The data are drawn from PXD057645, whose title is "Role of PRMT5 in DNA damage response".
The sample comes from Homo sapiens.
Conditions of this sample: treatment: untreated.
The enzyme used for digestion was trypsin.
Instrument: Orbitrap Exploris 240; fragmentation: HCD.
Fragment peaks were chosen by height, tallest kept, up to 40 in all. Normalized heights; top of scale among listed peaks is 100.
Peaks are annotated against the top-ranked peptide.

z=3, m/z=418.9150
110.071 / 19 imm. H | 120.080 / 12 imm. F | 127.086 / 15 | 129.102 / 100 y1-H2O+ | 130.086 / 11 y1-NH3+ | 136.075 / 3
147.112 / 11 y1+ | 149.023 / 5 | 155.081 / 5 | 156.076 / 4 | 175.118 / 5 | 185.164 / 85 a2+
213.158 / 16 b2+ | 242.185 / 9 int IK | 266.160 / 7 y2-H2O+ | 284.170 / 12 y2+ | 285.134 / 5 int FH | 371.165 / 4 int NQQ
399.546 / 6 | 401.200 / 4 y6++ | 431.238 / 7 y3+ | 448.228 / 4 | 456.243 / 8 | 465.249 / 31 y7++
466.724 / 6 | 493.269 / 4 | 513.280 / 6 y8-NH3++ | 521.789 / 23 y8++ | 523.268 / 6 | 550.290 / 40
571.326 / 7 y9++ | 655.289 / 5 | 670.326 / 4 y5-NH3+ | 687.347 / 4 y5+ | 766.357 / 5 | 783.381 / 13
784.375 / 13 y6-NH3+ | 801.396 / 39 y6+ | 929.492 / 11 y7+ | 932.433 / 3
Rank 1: LVIKNQQFHK
Certainty: near certain, 99%
Alternatives: none in contention
Formula: C58H95N17O14
Calculated monoisotopic mass: 1253.7244 Da
Intensity explained: 76%
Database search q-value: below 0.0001
Protein match: Non-POU domain-containing octamer-binding protein (NONO, Q15233)
Location: 240-249
Stretches of unproven order: none